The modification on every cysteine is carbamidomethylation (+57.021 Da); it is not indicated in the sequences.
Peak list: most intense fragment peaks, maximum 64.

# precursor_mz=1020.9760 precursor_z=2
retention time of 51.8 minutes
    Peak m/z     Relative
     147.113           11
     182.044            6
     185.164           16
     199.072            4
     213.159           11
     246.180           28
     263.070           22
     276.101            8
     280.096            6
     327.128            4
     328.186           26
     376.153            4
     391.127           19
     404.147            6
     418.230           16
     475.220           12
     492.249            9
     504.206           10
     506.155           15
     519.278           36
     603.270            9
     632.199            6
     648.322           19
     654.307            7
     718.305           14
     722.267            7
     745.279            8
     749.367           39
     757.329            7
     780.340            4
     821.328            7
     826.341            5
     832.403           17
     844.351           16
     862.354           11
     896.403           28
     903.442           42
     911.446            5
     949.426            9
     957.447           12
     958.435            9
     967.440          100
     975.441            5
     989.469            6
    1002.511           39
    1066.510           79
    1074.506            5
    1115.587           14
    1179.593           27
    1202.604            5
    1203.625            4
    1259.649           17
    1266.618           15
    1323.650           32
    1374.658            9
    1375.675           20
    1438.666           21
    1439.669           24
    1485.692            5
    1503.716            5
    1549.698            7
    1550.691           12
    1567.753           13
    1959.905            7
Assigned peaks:
mz,ion
147.11,y1
185.16,a2
213.16,b2
246.18,y2
263.07,DM[Oxidation] internal
276.10,M[Oxidation]Q internal
328.19,b3
376.15,LDM[Oxidation] internal
391.13,DM[Oxidation]Q internal
418.23,y4
475.22,b4
506.16,DM[Oxidation]QD internal
519.28,y5
603.27,b5
648.32,y6
654.31,b6-CH4SO
718.31,b6
749.37,y7
757.33,b7-H2O
832.40,y8-CH4SO
844.35,b8-H2O
862.35,b8
896.40,y8
903.44,y9-CH4SO
911.45,b9-CH4SO
949.43,y9-H2O
957.45,b9-H2O
958.44,b9-NH3
967.44,y9
975.44,b9
1002.51,y10-CH4SO
1066.51,y10
1074.51,b10
1115.59,y11-CH4SO
1179.59,y11
1259.65,y13-CH4SO
1266.62,y12
1323.65,y13
1438.67,y14
1439.67,y14 isotope
1549.70,y15-NH3
1550.69,y15-NH3 isotope
Best candidate: VLDM[Oxidation]QDGSIVAM[Oxidation]TETGDVK, probability 99%
Modifications: oxidation on M4 and oxidation on M12
Error: -0.8 ppm
Backbone bonds with an ion: 16 of 18
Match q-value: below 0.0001
Source protein: Translation elongation factor IF5A C-terminal domain-containing protein (SMACR_01601, A0A8S8ZZ67)
Position in protein: 108-126
Protein's organism: Sordaria macrospora
Observed mass: 2039.937 Da
Stretches of unproven order: V1-L2, G16-D17

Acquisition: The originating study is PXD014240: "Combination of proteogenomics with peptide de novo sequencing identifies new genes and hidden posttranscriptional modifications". The biological material was derived from Sordaria macrospora. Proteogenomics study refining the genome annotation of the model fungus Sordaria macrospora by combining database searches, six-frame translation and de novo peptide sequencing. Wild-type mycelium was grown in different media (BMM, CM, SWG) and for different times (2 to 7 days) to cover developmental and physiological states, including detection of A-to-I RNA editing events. Sample details: strain: R19027 (wild type); genotype: wild type; genome: PRJNA391581; material: mycelium; time: 7 days; medium: BMM liquid medium; method: trypsin digestion, pH 8. Digest: trypsin.